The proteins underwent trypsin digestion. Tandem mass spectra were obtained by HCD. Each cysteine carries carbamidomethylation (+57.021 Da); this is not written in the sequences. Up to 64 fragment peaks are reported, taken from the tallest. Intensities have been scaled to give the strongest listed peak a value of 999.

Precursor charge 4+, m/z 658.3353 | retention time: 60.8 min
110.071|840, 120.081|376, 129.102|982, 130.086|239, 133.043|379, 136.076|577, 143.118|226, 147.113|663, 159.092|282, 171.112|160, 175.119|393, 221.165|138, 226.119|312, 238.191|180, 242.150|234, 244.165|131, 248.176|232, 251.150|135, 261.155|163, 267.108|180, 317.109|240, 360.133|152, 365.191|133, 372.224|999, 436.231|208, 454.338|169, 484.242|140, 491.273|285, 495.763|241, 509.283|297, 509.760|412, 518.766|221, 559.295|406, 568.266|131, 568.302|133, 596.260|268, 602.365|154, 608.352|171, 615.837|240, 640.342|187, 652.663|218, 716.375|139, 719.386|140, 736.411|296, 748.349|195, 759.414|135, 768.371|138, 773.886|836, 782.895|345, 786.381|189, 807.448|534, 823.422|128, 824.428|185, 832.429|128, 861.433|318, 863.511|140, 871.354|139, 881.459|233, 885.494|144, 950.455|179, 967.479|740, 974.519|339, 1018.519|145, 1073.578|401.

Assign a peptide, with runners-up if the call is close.
[Acetyl]-KLQCVDLHVISNDVCAQVHPQK, 99%

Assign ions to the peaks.
372.224 [y3]; 129.102 [y1-H2O]; 110.071 [imm(H)]; 773.886 [b13-H2O^2]; 967.479 [y8]; 147.113 [y1]; 807.448 [y7]; 509.760 [b8-H2O^2]; 559.295 [b9-H2O^2]; 133.043 [imm(C(cam))]; 782.895 [b13^2]; 226.119 [int. PQ]; 509.283 [y4]; 736.411 [y6]; 491.273 [y4-H2O]; 615.837 [b10-H2O^2]; 317.109 [int. SND]; 130.086 [y1-NH3]; 242.150 [int. LQ]; 881.459 [b7-H2O]; 143.118 [a1]; 518.766 [b8^2]; 436.231 [int. AQVH]; 786.381 [b6]; 950.455 [y8-NH3]; 608.352 [y5]; 171.112 [b1]; 360.133 [int. CAQ]; 1018.519 [b8-H2O]; 484.242 [y8^2]; 719.386 [y6-NH3]; 716.375 [b12-H2O^2]; 768.371 [b6-H2O]; 251.150 [int. LH]; 568.302 [b9^2]; 365.191 [int. QVH]; 823.422 [b14-H2O^2]; 832.429 [b14^2]

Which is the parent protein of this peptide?
Prostate-specific antigen (KLK3, P07288), residues 170 to 191.

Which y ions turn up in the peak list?
y1, y3, y4, y5, y6, y7 and y8.